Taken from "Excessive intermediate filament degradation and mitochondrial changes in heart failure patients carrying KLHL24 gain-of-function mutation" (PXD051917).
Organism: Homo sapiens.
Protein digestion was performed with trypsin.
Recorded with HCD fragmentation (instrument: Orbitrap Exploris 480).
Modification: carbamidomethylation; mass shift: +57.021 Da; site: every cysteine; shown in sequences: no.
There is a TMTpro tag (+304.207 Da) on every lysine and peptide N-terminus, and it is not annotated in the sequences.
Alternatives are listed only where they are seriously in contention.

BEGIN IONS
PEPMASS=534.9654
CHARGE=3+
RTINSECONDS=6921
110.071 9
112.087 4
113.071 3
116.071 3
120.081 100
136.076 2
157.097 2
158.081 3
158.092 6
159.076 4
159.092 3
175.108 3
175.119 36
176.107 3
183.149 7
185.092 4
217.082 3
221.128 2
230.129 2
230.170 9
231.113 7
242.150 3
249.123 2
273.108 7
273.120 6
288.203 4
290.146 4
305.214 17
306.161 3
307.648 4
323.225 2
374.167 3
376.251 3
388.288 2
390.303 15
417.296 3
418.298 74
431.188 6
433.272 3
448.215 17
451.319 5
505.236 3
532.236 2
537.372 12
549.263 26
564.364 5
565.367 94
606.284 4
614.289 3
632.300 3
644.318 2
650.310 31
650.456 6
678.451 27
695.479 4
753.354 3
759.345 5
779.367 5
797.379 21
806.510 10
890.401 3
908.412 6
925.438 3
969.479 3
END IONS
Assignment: LFLQFTTGTDR (prob. 99%)
Theoretical neutral mass: 1601.8738 Da | Intensity explained: 82% | Bond coverage: 9 of 10 | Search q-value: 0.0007 | Order taken from the database: G8-T9
Fragment assignments:
imm. R-NH3 112.087
imm. F 120.081
y1-NH3 158.092
int. TG 159.076
y1 175.119
int. TD 217.082
int. FT-CO 221.128
int. FT-H2O 231.113
int. LQ 242.150
int. FT 249.123
y2-NH3 273.120
y2 290.146
intact tag 305.214
y3-NH3 374.167
a1 390.303
b1 418.298
y4-NH3 431.188
y4 448.215
y5-NH3 532.236
a2 537.372
y5 549.263
b2 565.367
y6-H2O 632.300
y6 650.310
a3 650.456
b3 678.451
y7-H2O 779.367
y7 797.379
b4 806.510
y8-NH3 908.412
y8 925.438